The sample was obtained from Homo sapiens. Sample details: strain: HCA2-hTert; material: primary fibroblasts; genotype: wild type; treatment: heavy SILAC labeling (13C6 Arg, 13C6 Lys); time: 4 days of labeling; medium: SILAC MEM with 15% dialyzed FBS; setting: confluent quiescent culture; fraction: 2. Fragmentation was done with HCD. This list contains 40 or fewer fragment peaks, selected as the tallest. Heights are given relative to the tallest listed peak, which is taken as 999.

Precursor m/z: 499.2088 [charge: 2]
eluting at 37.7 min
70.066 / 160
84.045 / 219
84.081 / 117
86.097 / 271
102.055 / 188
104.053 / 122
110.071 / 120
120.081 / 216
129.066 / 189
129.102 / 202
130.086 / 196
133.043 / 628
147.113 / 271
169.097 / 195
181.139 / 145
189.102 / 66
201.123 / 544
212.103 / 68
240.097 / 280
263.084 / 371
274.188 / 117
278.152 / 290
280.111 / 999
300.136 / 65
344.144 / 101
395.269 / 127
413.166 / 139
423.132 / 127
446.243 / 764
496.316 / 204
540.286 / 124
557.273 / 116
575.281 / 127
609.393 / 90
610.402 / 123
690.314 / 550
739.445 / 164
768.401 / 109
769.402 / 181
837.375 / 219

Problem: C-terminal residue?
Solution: K = lysine.

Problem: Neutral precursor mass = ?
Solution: Evaluating 2 × (m/z − 1.00728) gives 996.403 Da.

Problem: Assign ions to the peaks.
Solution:
147.113: y1 +K
278.152: y2 +M
446.243: y4 +PA
575.281: y5 +E
690.314: y6 +D
837.375: y7 +F
423.132: b3 +C[+57.0215]FD
129.102: y1-H2O
130.086: y1-NH3
557.273: y5-H2O
133.043: a1
280.111: a2
169.097: internal-PA
300.136: internal-PAM
413.166: internal-DEPA
70.066: immonium P
84.045: immonium E-H2O
84.081: immonium K-NH3
102.055: immonium E
104.053: immonium M
120.081: immonium F

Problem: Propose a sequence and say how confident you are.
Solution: C[+57.0215]FDEPAMK - 99%

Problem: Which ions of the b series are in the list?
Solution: b3.

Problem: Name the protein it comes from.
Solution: Aminopeptidase N (ANPEP, P15144), residues 223 to 230.

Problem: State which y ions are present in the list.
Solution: y1, y2, y4, y5, y6 and y7.

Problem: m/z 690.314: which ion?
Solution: It is y6 at m/z 690.314: the last 6 residues (DEPAMK), charge 1+.